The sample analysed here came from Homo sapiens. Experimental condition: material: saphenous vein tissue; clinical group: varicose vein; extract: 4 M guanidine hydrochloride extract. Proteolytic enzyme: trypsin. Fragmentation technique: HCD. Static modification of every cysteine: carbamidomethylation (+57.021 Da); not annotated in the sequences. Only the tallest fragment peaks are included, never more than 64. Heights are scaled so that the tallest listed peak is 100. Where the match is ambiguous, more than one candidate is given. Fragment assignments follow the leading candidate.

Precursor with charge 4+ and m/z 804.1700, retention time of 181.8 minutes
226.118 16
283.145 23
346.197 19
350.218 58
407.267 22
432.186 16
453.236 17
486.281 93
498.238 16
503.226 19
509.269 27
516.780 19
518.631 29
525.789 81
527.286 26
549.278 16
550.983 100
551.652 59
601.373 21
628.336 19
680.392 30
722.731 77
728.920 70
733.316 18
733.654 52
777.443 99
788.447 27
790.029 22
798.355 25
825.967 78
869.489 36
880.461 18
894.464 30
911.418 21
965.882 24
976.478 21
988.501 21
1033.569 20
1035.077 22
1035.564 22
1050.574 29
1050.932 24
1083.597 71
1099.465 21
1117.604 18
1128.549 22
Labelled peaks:
407.267	int. PPLV
432.186	b5-H2O
486.281	y13³⁺
503.226	b6-H2O
516.780	y9-H2O²⁺
518.631	y14³⁺
525.789	y9²⁺
550.983	y15³⁺
601.373	int. PPPPLV
680.392	y12²⁺
722.731	y20³⁺
728.920	y13²⁺
777.443	y14²⁺
825.967	y15²⁺
869.489	y16²⁺
1035.077	y19²⁺
1050.574	y9
1083.597	y20²⁺
Matches:
  ASGSFAPISQ[+0.9840]TPPSFSPPPPLVPPAPEDLRR (more likely than not)
  ASGSFAPISQTPPSFSPPPPLVPPAPEDLRR at M+1 (less likely)
From protein: Sorbin and SH3 domain-containing protein 1 (SORBS1, Q9BX66)
Protein positions: 227-257
Species: Homo sapiens
Neutral mass: 3212.651 Da